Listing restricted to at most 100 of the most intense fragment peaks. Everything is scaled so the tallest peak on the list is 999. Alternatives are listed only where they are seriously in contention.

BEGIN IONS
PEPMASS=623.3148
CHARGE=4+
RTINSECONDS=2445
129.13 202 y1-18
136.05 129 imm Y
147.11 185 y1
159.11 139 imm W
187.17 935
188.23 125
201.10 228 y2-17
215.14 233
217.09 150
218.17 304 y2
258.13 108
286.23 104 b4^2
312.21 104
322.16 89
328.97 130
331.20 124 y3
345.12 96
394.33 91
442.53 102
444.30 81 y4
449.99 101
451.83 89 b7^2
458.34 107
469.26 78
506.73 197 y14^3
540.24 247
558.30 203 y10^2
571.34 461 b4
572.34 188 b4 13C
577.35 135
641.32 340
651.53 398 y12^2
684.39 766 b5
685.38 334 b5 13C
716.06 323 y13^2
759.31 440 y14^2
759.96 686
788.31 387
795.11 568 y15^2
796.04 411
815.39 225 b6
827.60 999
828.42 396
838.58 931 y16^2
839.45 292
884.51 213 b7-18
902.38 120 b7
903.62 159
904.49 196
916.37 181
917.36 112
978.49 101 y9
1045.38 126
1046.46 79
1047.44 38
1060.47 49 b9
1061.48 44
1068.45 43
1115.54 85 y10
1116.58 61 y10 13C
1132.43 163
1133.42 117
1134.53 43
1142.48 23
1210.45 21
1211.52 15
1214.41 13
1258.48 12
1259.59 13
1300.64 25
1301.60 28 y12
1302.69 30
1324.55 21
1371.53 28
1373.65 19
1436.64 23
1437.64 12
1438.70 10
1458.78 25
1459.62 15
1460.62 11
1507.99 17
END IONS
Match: WRVEIMSASEGEHGGYKEIIAK
Probability correct: 99%
Modified residues: none
Theoretical neutral mass: 2489.2373 Da
Backbone bonds with an ion: 13 of 21
Residues whose order the peaks leave open: W1-E4, G11-E12, G14-E18

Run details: The enzyme used for digestion was trypsin. These are HCD spectra acquired on Orbitrap Fusion. Fragment masses are of low resolution, good to about 0.5 m/z.